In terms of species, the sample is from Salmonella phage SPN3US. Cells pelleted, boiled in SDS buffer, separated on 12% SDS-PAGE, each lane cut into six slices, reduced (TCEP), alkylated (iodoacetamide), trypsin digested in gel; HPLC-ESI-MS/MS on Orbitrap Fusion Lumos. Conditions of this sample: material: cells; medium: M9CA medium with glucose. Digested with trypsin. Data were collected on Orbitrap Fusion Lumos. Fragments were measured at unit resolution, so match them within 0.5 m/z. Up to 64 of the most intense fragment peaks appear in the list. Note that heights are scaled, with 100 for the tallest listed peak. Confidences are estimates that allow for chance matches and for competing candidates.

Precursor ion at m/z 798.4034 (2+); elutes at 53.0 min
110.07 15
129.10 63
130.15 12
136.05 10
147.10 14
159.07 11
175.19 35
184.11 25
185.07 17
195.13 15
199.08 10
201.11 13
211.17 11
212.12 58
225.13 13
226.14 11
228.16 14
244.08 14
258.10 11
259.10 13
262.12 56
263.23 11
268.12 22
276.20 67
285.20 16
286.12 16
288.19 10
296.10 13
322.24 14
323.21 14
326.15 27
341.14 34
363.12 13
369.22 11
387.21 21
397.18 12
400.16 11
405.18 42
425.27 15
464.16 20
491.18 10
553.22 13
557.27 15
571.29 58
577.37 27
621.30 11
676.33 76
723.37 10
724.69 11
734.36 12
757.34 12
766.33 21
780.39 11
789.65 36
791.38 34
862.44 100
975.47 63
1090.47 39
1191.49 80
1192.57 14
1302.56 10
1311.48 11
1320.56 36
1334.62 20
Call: M(ox)KETDIADVLTSTR (confidence 99%)
Modified residues: oxidation on M1
Molecular formula: C65H114N18O26S
Mass error: +3.1 ppm
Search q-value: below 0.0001
What each peak is: 175.19 [y1], 258.10 [b2-H2O or y2-H2O], 259.10 [b2-NH3 or y2-NH3], 276.20 [y2 or b2], 363.12 [y3], 387.21 [b3-H2O], 405.18 [b3], 464.16 [y4], 577.37 [y5], 621.30 [b5], 676.33 [y6], 734.36 [b6], 789.65 [p-H2O^2+], 791.38 [y7], 862.44 [y8], 975.47 [y9], 1090.47 [y10], 1191.49 [y11], 1192.57 [y11 13C], 1302.56 [b12-H2O or y12-H2O], 1320.56 [y12 or b12]